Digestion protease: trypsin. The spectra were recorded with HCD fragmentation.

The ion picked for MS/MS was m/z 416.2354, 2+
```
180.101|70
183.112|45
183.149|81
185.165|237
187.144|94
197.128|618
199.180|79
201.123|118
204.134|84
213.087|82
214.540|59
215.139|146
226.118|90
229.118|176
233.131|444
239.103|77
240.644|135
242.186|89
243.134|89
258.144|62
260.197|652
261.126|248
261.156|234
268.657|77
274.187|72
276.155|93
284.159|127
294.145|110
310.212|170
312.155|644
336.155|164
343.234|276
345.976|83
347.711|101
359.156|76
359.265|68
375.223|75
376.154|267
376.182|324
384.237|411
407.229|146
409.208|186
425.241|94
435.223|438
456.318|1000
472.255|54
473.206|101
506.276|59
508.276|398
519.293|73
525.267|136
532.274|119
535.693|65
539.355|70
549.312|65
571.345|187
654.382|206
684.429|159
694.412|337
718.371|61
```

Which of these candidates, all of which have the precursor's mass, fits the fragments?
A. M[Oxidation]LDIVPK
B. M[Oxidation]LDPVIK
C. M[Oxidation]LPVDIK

B, M[Oxidation]LDPVIK. In terms of matched b and y ions, the counts are 6 for A, 8 for B and 5 for C.

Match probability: 99%
What each peak is: y4 (456.318) | y2 (260.197) | b3-CH4SO (312.155) | b2-CH4SO (197.128) | a2 (233.131) | precursor-CH4SO++ (384.237) | b5-CH4SO (508.276) | b3 (376.154) | b2 (261.126) | y5 (571.345) | b4-CH4SO (409.208) | internal PVI (310.212) | y6 (684.429) | precursor-H2O++ (407.229) | b4 (473.206) | internal LDPV (425.241) | y2-H2O (242.186) | y3 (359.265)